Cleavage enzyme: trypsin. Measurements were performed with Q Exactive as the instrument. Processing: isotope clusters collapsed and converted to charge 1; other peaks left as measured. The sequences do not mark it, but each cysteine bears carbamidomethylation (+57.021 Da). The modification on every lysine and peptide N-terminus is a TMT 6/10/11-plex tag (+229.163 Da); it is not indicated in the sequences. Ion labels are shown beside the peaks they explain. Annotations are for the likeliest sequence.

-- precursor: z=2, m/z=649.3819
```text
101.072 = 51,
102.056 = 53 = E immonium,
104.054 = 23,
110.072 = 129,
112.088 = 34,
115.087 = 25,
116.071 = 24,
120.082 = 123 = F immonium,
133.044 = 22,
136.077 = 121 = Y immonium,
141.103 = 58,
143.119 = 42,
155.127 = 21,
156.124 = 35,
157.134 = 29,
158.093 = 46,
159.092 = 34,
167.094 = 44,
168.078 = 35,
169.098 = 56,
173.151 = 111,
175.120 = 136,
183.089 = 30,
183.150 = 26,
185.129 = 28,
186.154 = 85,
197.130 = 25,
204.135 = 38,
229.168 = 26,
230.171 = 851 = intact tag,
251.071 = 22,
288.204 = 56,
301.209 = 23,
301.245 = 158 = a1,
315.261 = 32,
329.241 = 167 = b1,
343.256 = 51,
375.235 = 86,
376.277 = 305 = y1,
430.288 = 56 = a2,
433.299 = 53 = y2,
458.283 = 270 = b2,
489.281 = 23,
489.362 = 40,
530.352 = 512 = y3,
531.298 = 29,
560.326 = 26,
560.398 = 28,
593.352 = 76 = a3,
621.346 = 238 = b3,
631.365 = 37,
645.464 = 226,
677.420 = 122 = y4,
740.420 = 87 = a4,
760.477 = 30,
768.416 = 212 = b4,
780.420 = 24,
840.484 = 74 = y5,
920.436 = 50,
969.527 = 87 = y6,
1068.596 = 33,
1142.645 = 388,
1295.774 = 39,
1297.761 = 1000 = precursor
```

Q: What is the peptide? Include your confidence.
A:
1. VEYFPGK (very strong, 99%)

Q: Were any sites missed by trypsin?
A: Missed cleavages: none.

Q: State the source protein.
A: Phosphatidylserine decarboxylase proenzyme (psd, Q0KCU1), residues 112 to 118.

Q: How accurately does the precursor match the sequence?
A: The error is +0.7 ppm relative to the theoretical m/z of 649.3815.